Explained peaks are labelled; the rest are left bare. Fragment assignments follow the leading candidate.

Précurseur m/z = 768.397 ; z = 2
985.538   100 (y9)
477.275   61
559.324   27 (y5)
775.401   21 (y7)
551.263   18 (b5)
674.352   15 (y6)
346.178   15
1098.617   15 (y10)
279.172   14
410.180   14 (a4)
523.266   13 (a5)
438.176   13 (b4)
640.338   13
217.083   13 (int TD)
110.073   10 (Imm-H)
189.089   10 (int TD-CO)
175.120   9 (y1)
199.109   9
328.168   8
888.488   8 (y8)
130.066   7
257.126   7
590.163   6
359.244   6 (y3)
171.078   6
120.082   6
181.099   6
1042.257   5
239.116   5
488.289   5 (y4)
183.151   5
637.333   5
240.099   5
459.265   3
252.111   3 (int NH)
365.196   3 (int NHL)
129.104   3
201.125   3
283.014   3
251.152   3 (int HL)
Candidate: ADNHLPLTDAELAR
Probability correct: 0.99
Mods: none
Calculated monoisotopic mass: 1534.7740 Da
Backbone bonds with an ion: 9 of 13
Protein match: Perilipin-3 (PLIN3, O60664)
Position in protein: 200-213
Organism: Homo sapiens

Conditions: Derived from Homo sapiens. Fragmentation method: HCD.